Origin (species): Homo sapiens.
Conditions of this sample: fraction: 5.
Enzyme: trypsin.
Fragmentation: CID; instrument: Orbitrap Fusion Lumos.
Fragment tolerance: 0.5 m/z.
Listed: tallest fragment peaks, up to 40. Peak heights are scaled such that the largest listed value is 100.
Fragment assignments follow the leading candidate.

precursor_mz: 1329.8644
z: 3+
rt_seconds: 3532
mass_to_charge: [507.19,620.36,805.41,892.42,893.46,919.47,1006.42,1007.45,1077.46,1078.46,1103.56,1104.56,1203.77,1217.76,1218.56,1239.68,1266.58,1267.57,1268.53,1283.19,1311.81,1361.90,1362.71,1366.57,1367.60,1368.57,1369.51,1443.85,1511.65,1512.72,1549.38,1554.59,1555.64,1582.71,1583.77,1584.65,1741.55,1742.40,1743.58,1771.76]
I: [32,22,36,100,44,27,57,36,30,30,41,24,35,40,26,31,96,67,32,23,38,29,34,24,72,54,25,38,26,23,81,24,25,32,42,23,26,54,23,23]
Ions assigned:
| m/z | ion |
|---|---|
| 507.19 | y4+ |
| 620.36 | y5+ |
| 805.41 | y7+ |
| 892.42 | b5+ |
| 893.46 | b5+ isotope |
| 919.47 | y8+ |
| 1006.42 | y9+ |
| 1007.45 | y9+ isotope |
| 1077.46 | y10+ |
| 1103.56 | b7+ |
| 1104.56 | b7+ isotope |
| 1203.77 | y21++ |
| 1217.76 | b19++ |
| 1266.58 | b8+ |
| 1267.57 | b8+ isotope |
| 1311.81 | b21++ |
| 1361.90 | y25++ |
| 1366.57 | y12+ |
| 1367.60 | b9+ |
| 1368.57 | b9+ isotope |
| 1511.65 | b11+ |
| 1512.72 | b11+ isotope |
| 1554.59 | y14+ |
| 1555.64 | y14+ isotope |
| 1582.71 | b12+ |
Peptide call: (tmt)-VC(cam)EC(cam)NPNYTGSAC(cam)DC(cam)SLDTSTC(cam)EASNGQIC(cam)N(deam)GR (confidence 90%)
Formula: C150[13C]4H244N47[15N]O64S6 | Calculated monoisotopic mass: 3986.5743 Da | Share of listed intensity explained: 67% | Organism: Homo sapiens | Stretches of unproven order: V1-N5, P6-N7, G10-S11, C13-T19, S20-T21, C22-E23, G27-Q28, C30-R33